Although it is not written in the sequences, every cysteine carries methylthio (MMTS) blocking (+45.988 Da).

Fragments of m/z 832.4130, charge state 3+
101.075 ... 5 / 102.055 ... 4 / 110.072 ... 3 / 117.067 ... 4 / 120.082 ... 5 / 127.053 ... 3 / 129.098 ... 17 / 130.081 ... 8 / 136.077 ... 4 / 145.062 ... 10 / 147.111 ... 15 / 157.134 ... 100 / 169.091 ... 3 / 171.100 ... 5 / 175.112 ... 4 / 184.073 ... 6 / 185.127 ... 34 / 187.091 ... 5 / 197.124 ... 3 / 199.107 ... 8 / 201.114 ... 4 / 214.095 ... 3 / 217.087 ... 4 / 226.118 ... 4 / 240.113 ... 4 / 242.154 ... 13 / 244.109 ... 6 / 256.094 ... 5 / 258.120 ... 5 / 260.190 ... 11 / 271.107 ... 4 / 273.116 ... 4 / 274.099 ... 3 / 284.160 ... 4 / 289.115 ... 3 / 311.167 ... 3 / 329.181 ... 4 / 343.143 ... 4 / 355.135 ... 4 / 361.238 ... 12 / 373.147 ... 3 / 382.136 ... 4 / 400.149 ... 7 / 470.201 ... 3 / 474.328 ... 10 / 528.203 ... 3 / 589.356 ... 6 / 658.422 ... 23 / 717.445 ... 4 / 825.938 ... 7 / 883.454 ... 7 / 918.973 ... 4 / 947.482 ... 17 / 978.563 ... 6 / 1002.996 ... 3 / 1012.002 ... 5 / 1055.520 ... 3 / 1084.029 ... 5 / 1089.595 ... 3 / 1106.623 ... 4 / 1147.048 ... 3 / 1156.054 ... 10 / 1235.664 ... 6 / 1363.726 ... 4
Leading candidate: AIGSGSEGADSSLQEQFNKDLTLK 99%
Modifications: none
Molecular formula: C105H171N29O41
Share of listed intensity explained: 61%
Cleavages seen: 17 of 23
Neutral mass: 2494.217 Da
Order taken from the database: A1-I2, S11-L13, F17-N18, L21-L23
Fragment matches: imm(E) (102.055) | int GS-28 (117.067) | imm(F) (120.082) | int GS (145.062) | y1 (147.111) | a2 (157.134) | b2 (185.127) | b3 (242.154) | int GSGS (289.115) | b4-18 (311.167) | b4 (329.181) | y4 (474.328) | y5 (589.356) | y6 (717.445) | y14(2+) (825.938) | y15(2+) (883.454) | y16(2+) (918.973) | y17(2+) (947.482) | y8 (978.563) | y18-18(2+) (1002.996) | y18(2+) (1012.002) | y19(2+) (1055.520) | y20(2+) (1084.029) | y9-17 (1089.595) | y9 (1106.623) | y22-18(2+) (1147.048) | y22(2+) (1156.054) | y10 (1235.664) | y11 (1363.726)

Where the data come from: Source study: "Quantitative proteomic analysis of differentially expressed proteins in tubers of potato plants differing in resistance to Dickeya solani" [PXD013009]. In terms of species, the sample is from Solanum tuberosum. Experimental condition: material: tuber tissue. Cleavage enzyme: trypsin. The data come from Q Exactive.